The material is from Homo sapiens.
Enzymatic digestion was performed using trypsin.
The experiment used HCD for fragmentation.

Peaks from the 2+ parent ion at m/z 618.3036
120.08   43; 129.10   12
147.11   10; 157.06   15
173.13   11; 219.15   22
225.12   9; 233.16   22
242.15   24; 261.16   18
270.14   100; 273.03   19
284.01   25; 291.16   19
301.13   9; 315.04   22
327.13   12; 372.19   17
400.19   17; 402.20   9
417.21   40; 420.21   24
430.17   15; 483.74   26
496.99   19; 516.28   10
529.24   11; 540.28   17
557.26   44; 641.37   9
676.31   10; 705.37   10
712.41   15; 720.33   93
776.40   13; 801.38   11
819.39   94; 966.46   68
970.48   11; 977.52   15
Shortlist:
* [Acetyl]-NLFVYHESGK, 99%
Formula: C57H82N14O17
Calculated monoisotopic mass: 1234.5982 Da
Error: -4.5 ppm
Matched intensity: 74%
Bond coverage: 8 of 9
Protein: Arf-GAP with dual PH domain-containing protein 2 (ADAP2, Q9NPF8)
Protein positions: 210-219
Explained peaks:
imm(F)	120.08
y1-H2O	129.10
y1	147.11
b1	157.06
LF-CO internal	233.16
a2	242.15
LF internal	261.16
b2	270.14
y3	291.16
YH internal	301.13
y4-H2O	402.20
b3	417.21
y4	420.21
YHE internal	430.17
y8^2	483.74
b4	516.28
VYHE internal	529.24
y9^2	540.28
y5	557.26
y6	720.33
y7-H2O	801.38
y7	819.39
y8	966.46